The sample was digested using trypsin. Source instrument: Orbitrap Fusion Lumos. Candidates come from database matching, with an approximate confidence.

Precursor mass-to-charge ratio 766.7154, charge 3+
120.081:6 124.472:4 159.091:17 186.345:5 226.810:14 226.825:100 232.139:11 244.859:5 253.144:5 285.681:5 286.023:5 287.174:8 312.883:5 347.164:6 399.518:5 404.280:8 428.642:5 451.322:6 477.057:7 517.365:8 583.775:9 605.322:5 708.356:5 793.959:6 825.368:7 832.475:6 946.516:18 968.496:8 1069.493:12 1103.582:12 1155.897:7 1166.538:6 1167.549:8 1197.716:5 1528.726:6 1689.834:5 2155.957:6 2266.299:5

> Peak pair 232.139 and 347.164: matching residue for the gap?
Gap of 115.025 observed, consistent with residue mass 115.027 for asparagine (N) with deamidation.

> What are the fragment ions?
232.139 (y2), 347.164 (y3), 825.368 (y7), 1069.493 (y9), 1166.538 (y10), 583.775 (y10²⁺), 404.280 (b1), 517.365 (b2), 832.475 (b5), 946.516 (b6), 120.081 (imm F), 159.091 (imm W), 1167.549 (y10 M+1)

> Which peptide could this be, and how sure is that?
(+304.21)-VLAEDNWPPFSYVEN(+0.98)GR (prob. 98%)

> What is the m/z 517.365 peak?
The peak at m/z 517.365 belongs to b2, i.e. the first 2 residues (VL), charge 1+.

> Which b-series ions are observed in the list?
b1, b2, b5 and b6.

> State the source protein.
Putative transporter (Bd0489, Q6MQH8), residues 24 to 40.